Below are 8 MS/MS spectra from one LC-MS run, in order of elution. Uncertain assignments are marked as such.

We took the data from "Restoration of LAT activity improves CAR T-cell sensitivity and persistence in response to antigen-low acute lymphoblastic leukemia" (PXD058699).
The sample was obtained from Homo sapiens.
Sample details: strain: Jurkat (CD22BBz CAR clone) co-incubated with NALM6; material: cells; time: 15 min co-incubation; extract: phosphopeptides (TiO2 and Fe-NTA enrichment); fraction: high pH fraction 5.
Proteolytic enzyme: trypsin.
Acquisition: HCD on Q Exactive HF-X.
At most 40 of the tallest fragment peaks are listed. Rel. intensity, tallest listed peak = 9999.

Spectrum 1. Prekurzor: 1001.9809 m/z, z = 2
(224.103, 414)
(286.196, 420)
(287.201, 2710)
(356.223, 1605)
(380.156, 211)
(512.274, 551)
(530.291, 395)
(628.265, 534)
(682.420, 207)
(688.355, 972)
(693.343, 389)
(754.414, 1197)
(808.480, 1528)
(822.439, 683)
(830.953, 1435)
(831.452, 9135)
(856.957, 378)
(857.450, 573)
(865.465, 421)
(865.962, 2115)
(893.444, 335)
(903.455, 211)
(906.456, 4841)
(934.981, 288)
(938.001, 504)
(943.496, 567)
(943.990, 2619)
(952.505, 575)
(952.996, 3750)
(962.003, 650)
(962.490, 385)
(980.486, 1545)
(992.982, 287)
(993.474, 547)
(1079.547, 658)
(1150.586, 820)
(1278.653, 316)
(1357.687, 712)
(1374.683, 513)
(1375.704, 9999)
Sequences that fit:
- SSS(+79.97)PGK(+4.03)PQAVSSLNSSHSR(+6.02)	95%
Calculated monoisotopic mass: 2001.9514 Da | Matched intensity: 66% | Organism: Homo sapiens
Ion assignments:
- 1375.704: y13
- 831.452: y16 2+
- 952.996: parent-H3PO4 2+
- 287.201: internal-PGK(+4.03)
- 865.962: y17-H3PO4 2+
- 980.486: y9
- 754.414: y14 2+
- 688.355: y13 2+
- 1150.586: y11
- 1357.687: y13-H2O
- 822.439: y16-H2O 2+
- 1079.547: y10
- 993.474: parent-NH3 2+
- 628.265: b6
- 530.291: b6-H3PO4
- 693.343: y6
- 893.444: y8
- 1278.653: y12
- 992.982: parent-H2O 2+

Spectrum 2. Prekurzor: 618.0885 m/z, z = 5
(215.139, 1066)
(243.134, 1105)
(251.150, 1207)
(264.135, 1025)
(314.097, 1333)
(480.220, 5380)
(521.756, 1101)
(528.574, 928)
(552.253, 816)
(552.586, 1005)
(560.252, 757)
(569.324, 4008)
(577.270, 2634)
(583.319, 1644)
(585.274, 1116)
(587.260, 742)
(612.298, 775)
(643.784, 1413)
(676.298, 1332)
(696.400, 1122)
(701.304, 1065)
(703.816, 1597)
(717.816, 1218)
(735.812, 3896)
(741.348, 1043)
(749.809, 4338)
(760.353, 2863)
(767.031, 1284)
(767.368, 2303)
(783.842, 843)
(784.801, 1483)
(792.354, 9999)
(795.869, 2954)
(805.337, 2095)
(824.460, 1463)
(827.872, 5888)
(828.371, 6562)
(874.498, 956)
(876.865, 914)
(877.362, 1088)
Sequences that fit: unassigned

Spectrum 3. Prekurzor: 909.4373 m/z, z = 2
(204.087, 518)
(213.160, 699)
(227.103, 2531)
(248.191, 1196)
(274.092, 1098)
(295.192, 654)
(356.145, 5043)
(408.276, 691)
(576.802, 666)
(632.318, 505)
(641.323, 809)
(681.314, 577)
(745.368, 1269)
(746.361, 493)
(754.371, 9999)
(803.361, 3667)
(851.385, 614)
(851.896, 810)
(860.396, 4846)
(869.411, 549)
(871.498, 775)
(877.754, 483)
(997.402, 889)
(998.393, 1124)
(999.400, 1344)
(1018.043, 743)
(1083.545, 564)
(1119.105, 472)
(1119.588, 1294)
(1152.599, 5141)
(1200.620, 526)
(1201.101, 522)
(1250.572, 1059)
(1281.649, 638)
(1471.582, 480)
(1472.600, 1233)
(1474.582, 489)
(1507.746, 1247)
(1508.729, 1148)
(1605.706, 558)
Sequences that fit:
- IVPEEPS(+79.97)DSEK(+4.03)DLSGK(+4.03)	85%
- none of these	15%
Calculated monoisotopic mass: 1816.8583 Da | Matched intensity: 60% | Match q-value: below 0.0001 | Organism: Homo sapiens
Ion assignments:
- 754.371: y14-H3PO4 2+
- 1152.599: y11-H3PO4
- 356.145: internal-PEE
- 803.361: y14 2+
- 227.103: internal-PE
- 1507.746: y14-H3PO4
- 1250.572: y11
- 641.323: y12-H3PO4 2+
- 871.498: y8
- 213.160: b2
- 408.276: y4
- 576.802: y11-H3PO4 2+
- 295.192: y3
- 1281.649: y12-H3PO4
- 681.314: y12-H2O 2+
- 1605.706: y14

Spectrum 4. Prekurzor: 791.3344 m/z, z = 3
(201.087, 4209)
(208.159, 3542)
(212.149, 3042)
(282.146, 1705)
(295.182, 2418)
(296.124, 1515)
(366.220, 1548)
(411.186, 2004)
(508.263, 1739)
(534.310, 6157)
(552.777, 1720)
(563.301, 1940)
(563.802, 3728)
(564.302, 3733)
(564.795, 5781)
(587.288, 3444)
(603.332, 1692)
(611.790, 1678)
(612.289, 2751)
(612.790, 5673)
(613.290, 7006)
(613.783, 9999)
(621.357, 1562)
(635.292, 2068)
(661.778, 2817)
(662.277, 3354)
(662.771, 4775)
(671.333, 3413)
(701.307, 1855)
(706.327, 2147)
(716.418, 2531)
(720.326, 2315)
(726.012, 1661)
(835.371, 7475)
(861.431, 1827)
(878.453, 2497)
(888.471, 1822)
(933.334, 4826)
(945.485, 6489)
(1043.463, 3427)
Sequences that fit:
- S(+79.97)GGSGHAVAEPAS(+79.97)PEQELDQNK(+4.03)	55%
- SGGS(+79.97)GHAVAEPAS(+79.97)PEQELDQNK(+4.03)	30%
Same sequence; the site is what is uncertain.
Organism: Homo sapiens
Ion assignments (top candidate):
- 835.371: b10-H3PO4
- 933.334: b10
- 587.288: y10-H3PO4 2+
- 671.333: y12-H3PO4 2+
- 878.453: y7
- 720.326: y12 2+
- 706.327: b9-H3PO4
- 635.292: b8-H3PO4
- 861.431: y7-NH3
- 508.263: y4
- 552.777: y9 2+
- 603.332: y5-H2O
- 621.357: y5

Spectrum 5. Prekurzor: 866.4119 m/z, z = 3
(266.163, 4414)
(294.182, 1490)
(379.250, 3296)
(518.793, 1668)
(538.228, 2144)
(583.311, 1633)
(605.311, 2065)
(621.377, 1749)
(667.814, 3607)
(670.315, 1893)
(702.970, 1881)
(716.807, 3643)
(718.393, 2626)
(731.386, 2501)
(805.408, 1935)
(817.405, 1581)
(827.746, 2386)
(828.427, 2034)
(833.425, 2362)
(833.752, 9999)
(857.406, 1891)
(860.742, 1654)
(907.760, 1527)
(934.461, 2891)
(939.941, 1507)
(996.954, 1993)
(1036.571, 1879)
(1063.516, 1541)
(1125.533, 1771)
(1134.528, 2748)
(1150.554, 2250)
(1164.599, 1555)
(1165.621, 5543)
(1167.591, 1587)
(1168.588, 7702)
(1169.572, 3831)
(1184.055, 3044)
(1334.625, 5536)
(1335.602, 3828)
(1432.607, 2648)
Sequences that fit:
- K(+4.03)VEEDLK(+4.03)ADEPSSEES(+79.97)DLEIDK(+4.03)	90%
- K(+4.03)VEEDLK(+4.03)ADEPSS(+79.97)EESDLEIDK(+4.03)	5%
Same sequence; the site is what is uncertain.
Calculated monoisotopic mass: 2596.2070 Da | Matched intensity: 59% | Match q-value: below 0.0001
Ion assignments (top candidate):
- 833.752: parent-H3PO4 3+
- 1165.621: b10
- 1334.625: y12-H3PO4
- 266.163: y2
- 716.807: y12 2+
- 667.814: y12-H3PO4 2+
- 379.250: y3
- 1184.055: y21-H3PO4 2+
- 934.461: y8-H3PO4
- 1134.528: y20-H3PO4 2+
- 1432.607: y12
- 718.393: b6
- 605.311: b5
- 996.954: y17 2+
- 1036.571: b9
- 621.377: y5
- 518.793: b9 2+
- 860.742: parent-NH3 3+
- 583.311: b10 2+
- 1063.516: y9-H3PO4
- 939.941: b17-H3PO4 2+

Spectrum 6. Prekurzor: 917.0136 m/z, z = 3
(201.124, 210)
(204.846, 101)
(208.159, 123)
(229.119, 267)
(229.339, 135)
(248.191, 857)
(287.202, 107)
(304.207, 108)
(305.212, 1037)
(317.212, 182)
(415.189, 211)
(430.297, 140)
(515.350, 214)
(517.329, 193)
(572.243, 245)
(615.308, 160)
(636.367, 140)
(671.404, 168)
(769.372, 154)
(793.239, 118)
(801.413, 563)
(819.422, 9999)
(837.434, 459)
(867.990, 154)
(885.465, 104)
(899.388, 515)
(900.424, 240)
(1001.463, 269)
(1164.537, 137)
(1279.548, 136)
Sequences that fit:
- LDS(+79.97)SEM(+15.99)DHSENEDYTMSS(+79.97)PLPGK(+4.03)	25%
- LDSS(+79.97)EM(+15.99)DHSENEDYTMSS(+79.97)PLPGK(+4.03)	25%
- LDSSEM(+15.99)DHS(+79.97)ENEDYTMSS(+79.97)PLPGK(+4.03)	20%
- LDS(+79.97)SEM(+15.99)DHSENEDYTMS(+79.97)SPLPGK(+4.03)	5%
- none of these	25%
Same sequence; the site is what is uncertain.
Ion assignments (top candidate):
- 305.212: y3
- 1001.463: y9
- 229.119: b2
- 900.424: y8
- 515.350: y5
- 201.124: a2
- 671.404: y7-H3PO4
- 769.372: y7
- 1164.537: y10
- 1279.548: y11
- 208.159: y2
- 793.239: b13 2+
- 287.202: y3-H2O

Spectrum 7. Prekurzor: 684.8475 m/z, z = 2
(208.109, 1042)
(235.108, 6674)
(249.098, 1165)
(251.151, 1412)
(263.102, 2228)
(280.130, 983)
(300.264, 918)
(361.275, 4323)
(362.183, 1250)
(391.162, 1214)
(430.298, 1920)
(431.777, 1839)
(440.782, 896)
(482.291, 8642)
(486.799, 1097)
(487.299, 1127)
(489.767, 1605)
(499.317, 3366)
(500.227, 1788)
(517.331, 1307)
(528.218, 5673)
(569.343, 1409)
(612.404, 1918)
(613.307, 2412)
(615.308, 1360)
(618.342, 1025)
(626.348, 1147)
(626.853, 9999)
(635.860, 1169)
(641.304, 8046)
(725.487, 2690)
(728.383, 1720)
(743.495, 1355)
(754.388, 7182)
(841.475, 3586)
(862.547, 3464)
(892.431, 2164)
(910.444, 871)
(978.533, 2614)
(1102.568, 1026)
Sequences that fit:
- DFQHLISS(+79.97)PLK(+4.03)	90%
- DFQHLIS(+79.97)SPLK(+4.03)	5%
Same sequence; the site is what is uncertain.
Calculated monoisotopic mass: 1367.6788 Da | Matched intensity: 56% | Organism: Homo sapiens
Ion assignments (top candidate):
- 641.304: b5
- 754.388: b6
- 235.108: a2
- 528.218: b4
- 361.275: y3
- 841.475: y7
- 978.533: y8
- 613.307: a5
- 263.102: b2
- 430.298: y4-H3PO4
- 500.227: a4
- 728.383: y6
- 489.767: y8 2+
- 251.151: internal-HL
- 615.308: y5
- 743.495: y7-H3PO4
- 517.331: y5-H3PO4
- 391.162: b3
- 635.860: parent-H3PO4 2+
- 440.782: y8-H3PO4 2+
- 910.444: b8-H3PO4

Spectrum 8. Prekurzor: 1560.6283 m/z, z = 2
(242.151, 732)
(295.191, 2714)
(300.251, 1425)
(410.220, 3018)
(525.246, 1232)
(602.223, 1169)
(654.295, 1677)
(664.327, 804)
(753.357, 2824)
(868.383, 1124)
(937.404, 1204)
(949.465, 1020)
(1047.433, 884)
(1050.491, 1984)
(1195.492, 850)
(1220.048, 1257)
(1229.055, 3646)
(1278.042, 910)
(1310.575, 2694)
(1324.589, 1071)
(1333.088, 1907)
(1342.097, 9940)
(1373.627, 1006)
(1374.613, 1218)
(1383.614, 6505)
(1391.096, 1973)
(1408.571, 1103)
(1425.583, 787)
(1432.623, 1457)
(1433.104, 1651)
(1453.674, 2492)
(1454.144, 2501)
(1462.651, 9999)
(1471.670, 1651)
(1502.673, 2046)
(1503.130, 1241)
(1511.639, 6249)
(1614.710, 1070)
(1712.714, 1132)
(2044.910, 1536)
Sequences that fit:
- SAT(+79.97)PEPVTDNR(+6.02)DVEDMELS(+79.97)DVEDDGSK(+4.03)	65%
- S(+79.97)ATPEPVTDNR(+6.02)DVEDMELS(+79.97)DVEDDGSK(+4.03)	35%
Same sequence; the site is what is uncertain.
Organism: Homo sapiens
Ion assignments (top candidate):
- 1342.097: y24-H3PO4 2+
- 1511.639: parent-H3PO4 2+
- 1229.055: y22-H3PO4 2+
- 410.220: y4
- 753.357: y7
- 295.191: y3
- 1310.575: y12-H3PO4
- 1050.491: y10-H3PO4
- 1391.096: y24 2+
- 654.295: y6
- 2044.910: y18-H3PO4
- 1432.623: y25-H3PO4 2+
- 525.246: y5
- 937.404: y9-H3PO4
- 1712.714: b15
- 868.383: y8
- 1408.571: y12
- 1278.042: y22 2+
- 664.327: b7-H3PO4
- 1425.583: y13-H3PO4